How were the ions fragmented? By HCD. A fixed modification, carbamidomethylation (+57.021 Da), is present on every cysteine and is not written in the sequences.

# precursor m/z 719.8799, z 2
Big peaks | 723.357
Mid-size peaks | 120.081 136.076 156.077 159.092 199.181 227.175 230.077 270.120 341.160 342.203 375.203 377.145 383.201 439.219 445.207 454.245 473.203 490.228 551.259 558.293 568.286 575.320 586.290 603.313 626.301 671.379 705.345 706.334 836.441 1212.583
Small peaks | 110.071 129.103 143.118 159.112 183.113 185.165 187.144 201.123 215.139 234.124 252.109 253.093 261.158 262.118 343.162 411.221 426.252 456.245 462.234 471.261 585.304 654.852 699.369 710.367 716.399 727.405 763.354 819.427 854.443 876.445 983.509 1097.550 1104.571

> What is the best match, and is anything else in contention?
LLDNFIPGWLNH, 99%

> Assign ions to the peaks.
110.07 [immonium H]; 120.08 [immonium F]; 156.08 [y(1)]; 159.09 [immonium W]; 199.18 [a(2)]; 227.18 [b(2)]; 230.08 [int(DN)]; 234.12 [int(NF-CO)]; 252.11 [y(2)-H2O]; 253.09 [y(2)-NH3]; 261.16 [int(FI)]; 262.12 [int(NF)]; 270.12 [y(2)]; 341.16 [int(PGW)]; 342.20 [b(3)]; 343.16 [int(LDN)]; 375.20 [int(NFI)]; 377.15 [int(DNF)]; 383.20 [y(3)]; 439.22 [b(4)-NH3]; 454.25 [int(IPGW)]; 456.25 [b(4)]; 490.23 [int(LDNF)]; 568.29 [int(PGWLN)]; 575.32 [a(5)]; 585.30 [b(5)-H2O]; 586.29 [b(5)-NH3]; 603.31 [b(5)]; 626.30 [y(5)]; 699.37 [b(6)-NH3]; 706.33 [y(6)-NH3]; 716.40 [b(6)]; 723.36 [y(6)]; 836.44 [y(7)]; 983.51 [y(8)]; 1097.55 [y(9)]; 1212.58 [y(10)]

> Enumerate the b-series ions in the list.
b2, b3, b4, b5 and b6.

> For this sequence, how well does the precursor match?
The error is +3.3 ppm relative to the theoretical m/z of 719.8775.

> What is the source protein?
Androgen-induced gene 1 protein (AIG1, Q9NVV5), residues 120 to 131.